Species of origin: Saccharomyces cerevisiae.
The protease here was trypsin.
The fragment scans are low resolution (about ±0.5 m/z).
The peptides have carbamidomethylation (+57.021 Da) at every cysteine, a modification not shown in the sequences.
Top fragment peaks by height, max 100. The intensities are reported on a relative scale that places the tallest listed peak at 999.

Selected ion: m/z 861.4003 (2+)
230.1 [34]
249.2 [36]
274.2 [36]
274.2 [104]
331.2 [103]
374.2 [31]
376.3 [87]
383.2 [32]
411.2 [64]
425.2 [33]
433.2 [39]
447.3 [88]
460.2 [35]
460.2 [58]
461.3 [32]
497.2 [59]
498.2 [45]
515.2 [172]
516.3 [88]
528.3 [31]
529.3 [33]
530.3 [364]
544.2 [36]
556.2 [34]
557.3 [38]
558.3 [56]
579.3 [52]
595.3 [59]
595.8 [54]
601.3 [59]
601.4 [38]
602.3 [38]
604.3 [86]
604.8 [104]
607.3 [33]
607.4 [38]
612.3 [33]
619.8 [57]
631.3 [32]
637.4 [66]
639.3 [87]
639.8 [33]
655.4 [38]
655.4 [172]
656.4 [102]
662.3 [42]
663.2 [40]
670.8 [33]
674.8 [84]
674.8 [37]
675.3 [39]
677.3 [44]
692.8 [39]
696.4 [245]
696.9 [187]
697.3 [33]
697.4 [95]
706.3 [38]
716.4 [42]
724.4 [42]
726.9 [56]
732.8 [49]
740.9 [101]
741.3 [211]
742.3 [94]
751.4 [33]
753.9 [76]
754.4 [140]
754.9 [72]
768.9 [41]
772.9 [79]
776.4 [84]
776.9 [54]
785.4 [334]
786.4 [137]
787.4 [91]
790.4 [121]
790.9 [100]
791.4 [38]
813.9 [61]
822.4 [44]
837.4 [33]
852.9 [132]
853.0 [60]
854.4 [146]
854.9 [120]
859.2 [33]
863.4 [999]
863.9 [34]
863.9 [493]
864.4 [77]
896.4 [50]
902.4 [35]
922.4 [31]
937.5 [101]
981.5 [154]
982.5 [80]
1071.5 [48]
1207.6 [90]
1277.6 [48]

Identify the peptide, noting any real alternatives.
TNDPSPEPVPSAPEER (99%)

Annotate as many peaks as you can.
331.2: b3, 411.2: b4-NH3, 433.2: y3, 497.2: b5-H2O, 515.2: b5, 530.3: y4, 595.3: b6-NH3, 601.3: y5, 604.3: y11++, 612.3: b6, 696.4: y13++, 724.4: b7-NH3, 741.3: b7, 742.3: b7 iso1, 753.9: y14++, 785.4: y7, 786.4: y7 iso1, 937.5: b9, 981.5: y9, 982.5: y9 iso1, 1207.6: y11, 1277.6: y12-NH3